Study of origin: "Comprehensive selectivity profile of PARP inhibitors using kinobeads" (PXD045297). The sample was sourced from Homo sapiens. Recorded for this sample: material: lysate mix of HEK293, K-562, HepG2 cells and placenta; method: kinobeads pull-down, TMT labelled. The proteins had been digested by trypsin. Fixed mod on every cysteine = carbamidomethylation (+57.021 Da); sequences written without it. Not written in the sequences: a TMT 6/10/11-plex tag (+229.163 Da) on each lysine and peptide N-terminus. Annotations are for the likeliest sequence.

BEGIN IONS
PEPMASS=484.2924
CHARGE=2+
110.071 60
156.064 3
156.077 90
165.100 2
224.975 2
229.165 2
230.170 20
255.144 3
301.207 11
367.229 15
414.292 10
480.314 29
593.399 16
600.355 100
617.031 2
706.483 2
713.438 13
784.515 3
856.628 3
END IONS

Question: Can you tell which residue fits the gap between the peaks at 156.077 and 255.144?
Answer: The gap amounts to 99.067; the matching residue is valine (V) at residue mass 99.068.

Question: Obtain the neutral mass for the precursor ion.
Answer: A neutral mass of 966.570 Da follows from (m/z − 1.00728) × 2.

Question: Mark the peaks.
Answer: [(156.077, "y1 +H"), (255.144, "y2 +V"), (301.207, "b1 +A"), (414.292, "b2 +L"), (600.355, "b4 +AD"), (713.438, "b5 +L"), (110.071, "imm H"), (230.170, "whole tag")]

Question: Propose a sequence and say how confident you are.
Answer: ALADLVH - confident

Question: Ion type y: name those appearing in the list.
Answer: y1 and y2.

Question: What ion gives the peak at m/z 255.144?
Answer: That's y2 at m/z 255.144, in other words the last 2 residues (VH), charge 1+.

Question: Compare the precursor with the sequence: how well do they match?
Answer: Since the calculated m/z is 484.2923, the error works out to +0.1 ppm.

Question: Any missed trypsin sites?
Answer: No missed cleavages.